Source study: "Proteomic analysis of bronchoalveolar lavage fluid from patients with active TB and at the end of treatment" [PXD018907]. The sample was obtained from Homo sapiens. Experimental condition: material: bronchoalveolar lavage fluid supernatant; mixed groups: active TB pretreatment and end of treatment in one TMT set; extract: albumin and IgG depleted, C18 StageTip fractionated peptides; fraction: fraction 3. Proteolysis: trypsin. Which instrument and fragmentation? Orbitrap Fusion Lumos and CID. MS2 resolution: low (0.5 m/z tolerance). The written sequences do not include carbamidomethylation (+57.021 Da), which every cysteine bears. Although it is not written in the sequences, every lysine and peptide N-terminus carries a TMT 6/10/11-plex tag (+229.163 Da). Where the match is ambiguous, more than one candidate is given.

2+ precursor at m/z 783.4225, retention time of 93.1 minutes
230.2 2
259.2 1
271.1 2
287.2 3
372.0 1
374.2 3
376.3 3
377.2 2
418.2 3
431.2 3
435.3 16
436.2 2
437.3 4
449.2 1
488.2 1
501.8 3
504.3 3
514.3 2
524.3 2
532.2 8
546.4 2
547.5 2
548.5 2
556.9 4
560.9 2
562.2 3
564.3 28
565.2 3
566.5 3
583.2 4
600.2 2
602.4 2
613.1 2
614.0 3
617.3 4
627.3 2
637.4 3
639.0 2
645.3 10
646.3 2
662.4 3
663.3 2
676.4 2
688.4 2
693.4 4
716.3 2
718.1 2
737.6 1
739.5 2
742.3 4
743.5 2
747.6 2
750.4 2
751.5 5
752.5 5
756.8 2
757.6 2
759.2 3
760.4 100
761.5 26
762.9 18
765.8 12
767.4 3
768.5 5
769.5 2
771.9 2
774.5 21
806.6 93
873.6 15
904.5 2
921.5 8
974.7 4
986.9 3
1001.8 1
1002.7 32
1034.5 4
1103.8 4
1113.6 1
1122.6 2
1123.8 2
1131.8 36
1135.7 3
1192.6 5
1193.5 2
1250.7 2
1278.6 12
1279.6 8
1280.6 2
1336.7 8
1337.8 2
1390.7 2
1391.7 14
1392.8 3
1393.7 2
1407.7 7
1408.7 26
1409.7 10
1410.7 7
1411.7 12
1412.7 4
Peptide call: GSGTLDLEEFLR
Assignment confidence: 99%
PTMs: only the fixed ones
Formula: C66[13C]4H113N16[15N]O23
Calculated monoisotopic mass: 1564.8300 Da
Precursor error: +0.3 ppm
Protein: Calcyphosin (CAPS, Q13938)
Species: Homo sapiens
Order not fixed by the main ion series: none
Labelled peaks: 435.3 -> y3 | 564.3 -> y4 | 693.4 -> y5 | 806.6 -> y6 | 921.5 -> y7 | 1135.7 -> y9 | 1192.6 -> y10 | 1279.6 -> y11 | 287.2 -> b1 | 374.2 -> b2 | 431.2 -> b3 | 532.2 -> b4 | 645.3 -> b5 | 760.4 -> b6 | 873.6 -> b7 | 1002.7 -> b8 | 1278.6 -> b10 | 1391.7 -> b11 | 271.1 -> y2-NH3 | 418.2 -> y3-NH3 | 546.4 -> y4-H2O | 904.5 -> y7-NH3 | 504.3 -> a4 | 774.5 -> parent-H2O^2+ | 436.2 -> y3 M+1 | 565.2 -> y4 M+1 | 646.3 -> b5 M+1 | 761.5 -> b6 M+1 | 1193.5 -> y10 M+1 | 1280.6 -> y11 M+1 | 1392.8 -> b11 M+1